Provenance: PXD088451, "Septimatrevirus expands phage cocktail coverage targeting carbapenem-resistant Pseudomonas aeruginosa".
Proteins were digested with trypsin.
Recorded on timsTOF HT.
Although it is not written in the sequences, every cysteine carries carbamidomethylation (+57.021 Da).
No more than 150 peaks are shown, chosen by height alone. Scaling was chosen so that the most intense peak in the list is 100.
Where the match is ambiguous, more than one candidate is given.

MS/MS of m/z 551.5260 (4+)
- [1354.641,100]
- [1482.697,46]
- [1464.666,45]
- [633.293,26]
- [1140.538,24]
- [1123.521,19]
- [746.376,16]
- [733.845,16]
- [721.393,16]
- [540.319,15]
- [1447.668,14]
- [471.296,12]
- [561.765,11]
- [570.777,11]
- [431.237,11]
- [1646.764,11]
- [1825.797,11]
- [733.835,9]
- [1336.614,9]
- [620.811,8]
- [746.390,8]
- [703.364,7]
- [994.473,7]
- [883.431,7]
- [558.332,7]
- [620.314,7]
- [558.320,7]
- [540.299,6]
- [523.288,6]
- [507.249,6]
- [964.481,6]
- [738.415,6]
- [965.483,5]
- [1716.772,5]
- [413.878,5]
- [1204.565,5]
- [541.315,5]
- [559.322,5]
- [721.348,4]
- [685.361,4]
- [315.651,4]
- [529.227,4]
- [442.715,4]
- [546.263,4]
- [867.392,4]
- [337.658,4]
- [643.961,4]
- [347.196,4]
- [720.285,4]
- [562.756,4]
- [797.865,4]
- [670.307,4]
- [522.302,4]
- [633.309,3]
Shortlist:
1. KLTQSYQDVQEHLSDGAQR [99%]
Formula: C92H147N29O34 | Mass error: +3.8 ppm | Explained intensity: 72% | Bonds covered: 11 of 18 | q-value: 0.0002 | Precursor neutral mass: 2202.075 Da
Peak annotations: 1354.641 y12, 1482.697 y13, 1464.666 y13-H2O, 633.293 y6, 1140.538 y10, 1123.521 y10-NH3, 746.376 y7, 721.393 b6, 540.319 b5-H2O, 471.296 b4, 561.765 y10-H2O++, 570.777 y10++, 431.237 y4, 1336.614 y12-H2O, 620.811 y11++ 13C, 703.364 b6-H2O, 994.473 y9-H2O, 883.431 y8, 620.314 y11++, 558.320 b5, 964.481 b8, 965.483 b8 13C, 413.878 y11+++, 559.322 b5 13C, 529.227 y5-NH3, 546.263 y5